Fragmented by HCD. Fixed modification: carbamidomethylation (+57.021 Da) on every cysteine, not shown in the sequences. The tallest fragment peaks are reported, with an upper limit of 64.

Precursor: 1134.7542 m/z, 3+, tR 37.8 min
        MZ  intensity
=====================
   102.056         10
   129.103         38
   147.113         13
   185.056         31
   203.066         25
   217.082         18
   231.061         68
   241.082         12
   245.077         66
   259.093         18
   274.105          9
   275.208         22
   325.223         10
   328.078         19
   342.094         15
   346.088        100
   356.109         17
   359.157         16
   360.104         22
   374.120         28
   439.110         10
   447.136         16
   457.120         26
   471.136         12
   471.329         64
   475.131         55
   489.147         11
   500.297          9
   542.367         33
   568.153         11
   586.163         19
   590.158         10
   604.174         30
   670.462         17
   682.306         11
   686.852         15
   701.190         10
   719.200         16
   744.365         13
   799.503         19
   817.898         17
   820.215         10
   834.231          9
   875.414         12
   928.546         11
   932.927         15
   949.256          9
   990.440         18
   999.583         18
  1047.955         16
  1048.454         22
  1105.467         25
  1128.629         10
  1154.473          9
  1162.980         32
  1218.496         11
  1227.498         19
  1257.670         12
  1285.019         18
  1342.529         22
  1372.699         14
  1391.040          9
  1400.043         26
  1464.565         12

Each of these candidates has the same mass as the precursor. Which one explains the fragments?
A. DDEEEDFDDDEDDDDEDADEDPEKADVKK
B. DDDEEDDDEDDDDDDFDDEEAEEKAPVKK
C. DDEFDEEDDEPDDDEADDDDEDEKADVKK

DDDEEDDDEDDDDDDFDDEEAEEKAPVKK, option B. Match counts for b and y ions: 5 for A, 33 for B and 5 for C.

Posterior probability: 0.99
Peak labels:
147.113 → y1
275.208 → y2
471.329 → y4
542.367 → y5
670.462 → y6
799.503 → y7
928.546 → y8
999.583 → y9
500.297 → y9++
1128.629 → y10
1257.670 → y11
1372.699 → y12
686.852 → y12++
744.365 → y13++
817.898 → y14++
875.414 → y15++
932.927 → y16++
990.440 → y17++
1047.955 → y18++
1105.467 → y19++
1162.980 → y20++
1227.498 → y21++
1285.019 → y22++
1342.529 → y23++
1400.043 → y24++
1464.565 → y25++
231.061 → b2
346.088 → b3
475.131 → b4
604.174 → b5
719.200 → b6
834.231 → b7
949.256 → b8
129.103 → y1-H2O
1154.473 → y20-NH3++
1218.496 → y21-H2O++
1391.040 → y24-H2O++
328.078 → b3-H2O
457.120 → b4-H2O
586.163 → b5-H2O
701.190 → b6-H2O
203.066 → a2
447.136 → a4
217.082 → internal DE-CO
241.082 → internal EE-H2O
245.077 → internal DE
259.093 → internal EE
325.223 → internal PVK
342.094 → internal DDE-H2O
356.109 → internal DEE-H2O
360.104 → internal DDE
374.120 → internal DEE
489.147 → internal DDEE
102.056 → imm E
1048.454 → y18++ 13C